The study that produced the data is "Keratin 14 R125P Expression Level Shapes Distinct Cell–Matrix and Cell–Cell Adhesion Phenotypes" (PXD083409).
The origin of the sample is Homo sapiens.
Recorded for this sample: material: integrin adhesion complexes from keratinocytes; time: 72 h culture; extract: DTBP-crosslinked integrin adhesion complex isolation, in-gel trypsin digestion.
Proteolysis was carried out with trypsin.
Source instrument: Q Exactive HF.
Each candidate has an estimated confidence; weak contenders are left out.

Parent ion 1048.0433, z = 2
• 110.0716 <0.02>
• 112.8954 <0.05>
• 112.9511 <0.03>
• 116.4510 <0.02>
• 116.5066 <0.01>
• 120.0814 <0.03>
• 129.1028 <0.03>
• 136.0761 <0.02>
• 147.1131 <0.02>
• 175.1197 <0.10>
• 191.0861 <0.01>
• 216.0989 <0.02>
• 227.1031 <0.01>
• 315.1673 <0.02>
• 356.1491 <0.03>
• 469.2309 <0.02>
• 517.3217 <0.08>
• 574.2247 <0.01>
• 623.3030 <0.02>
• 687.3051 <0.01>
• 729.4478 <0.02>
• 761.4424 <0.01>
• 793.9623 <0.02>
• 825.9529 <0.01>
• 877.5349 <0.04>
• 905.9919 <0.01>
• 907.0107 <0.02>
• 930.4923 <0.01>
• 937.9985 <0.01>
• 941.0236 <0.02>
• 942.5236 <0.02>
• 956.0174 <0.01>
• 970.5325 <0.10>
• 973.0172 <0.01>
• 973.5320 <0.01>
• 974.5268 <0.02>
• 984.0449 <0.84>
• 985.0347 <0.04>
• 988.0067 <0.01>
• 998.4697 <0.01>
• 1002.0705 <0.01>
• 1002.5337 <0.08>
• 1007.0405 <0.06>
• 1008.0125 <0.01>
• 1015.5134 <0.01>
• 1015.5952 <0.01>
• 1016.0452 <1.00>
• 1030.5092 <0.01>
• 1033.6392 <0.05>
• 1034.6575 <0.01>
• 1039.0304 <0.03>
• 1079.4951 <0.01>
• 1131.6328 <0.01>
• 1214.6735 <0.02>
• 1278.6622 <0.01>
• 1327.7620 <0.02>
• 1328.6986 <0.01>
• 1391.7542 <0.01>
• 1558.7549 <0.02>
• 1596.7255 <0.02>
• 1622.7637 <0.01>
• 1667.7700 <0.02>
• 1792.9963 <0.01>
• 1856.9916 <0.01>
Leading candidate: M(+15.99)APEEIIM(+15.99)DRPFLFVVR
Conf.: 90%
PTMs: oxidation on M1 and oxidation on M8
Bond coverage: 7 of 16
Source protein: Plasminogen activator inhibitor 1 (SERPINE1, P05121)
Location: 370-386
Protein's organism: Homo sapiens
Observed mass: 2094.072 Da
Assignments: imm F = 120.0814; y1 = 175.1197; a2 = 191.0861; y8^2 = 517.3217; b5 = 574.2247; b6-CH4SO = 623.3030; b6 = 687.3051; y12^2 = 761.4424; y13-CH4SO^2 = 793.9623; y13^2 = 825.9529; y7 = 877.5349; y15-NH3^2 = 930.4923; y16-CH4SO^2 = 942.5236; y16^2 = 974.5268; precursor-CH4SO^2 = 1016.0452; y8 = 1033.6392; precursor-H2O^2 = 1039.0304; y9-NH3 = 1131.6328; y10-NH3 = 1278.6622; y11-NH3 = 1391.7542